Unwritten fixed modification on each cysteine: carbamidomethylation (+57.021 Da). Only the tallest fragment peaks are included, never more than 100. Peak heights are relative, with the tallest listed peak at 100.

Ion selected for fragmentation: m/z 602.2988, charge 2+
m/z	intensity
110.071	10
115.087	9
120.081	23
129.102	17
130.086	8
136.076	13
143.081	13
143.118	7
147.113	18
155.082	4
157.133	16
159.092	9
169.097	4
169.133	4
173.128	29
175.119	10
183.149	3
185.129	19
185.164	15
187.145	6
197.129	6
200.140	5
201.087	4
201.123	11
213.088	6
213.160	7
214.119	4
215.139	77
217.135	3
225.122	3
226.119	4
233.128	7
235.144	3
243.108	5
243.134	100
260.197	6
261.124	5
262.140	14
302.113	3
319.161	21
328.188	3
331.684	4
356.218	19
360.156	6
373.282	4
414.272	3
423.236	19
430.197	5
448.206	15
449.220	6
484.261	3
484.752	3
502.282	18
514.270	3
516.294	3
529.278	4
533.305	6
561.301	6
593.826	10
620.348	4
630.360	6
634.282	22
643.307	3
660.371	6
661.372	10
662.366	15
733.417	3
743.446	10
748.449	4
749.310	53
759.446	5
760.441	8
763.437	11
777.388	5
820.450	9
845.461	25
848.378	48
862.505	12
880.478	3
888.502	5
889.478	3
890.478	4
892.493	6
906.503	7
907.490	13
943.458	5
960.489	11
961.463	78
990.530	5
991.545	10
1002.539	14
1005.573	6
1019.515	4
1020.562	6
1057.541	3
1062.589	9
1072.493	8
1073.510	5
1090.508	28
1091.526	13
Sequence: IELVDWEGN(deam)K (confident)
Modified residues: deamidation on N9; Intensity explained: 49%; Bonds covered: 9 of 9; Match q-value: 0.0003
Fragment ions: b2 at 243.134, y8 at 961.463, a2 at 215.139, y6 at 749.310, y7 at 848.378, y9 at 1090.508, y5 at 634.282, y3 at 319.161, b3 at 356.218, y1 at 147.113, y1-H2O at 129.102, y4 at 448.206, int. LV-CO at 185.164, y2 at 262.140, immonium W at 159.092, y9-H2O at 1072.493, y1-NH3 at 130.086, int. LV at 213.160, y4-H2O at 430.197, y8-H2O at 943.458, b2-H2O at 225.122, int. LVDW at 514.270, int. LVD at 328.188, int. DW at 302.113

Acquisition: The sample under study is from Scophthalmus maximus. Enzyme: trypsin. Peptides were fragmented with HCD and the spectra were recorded on Q Exactive HF.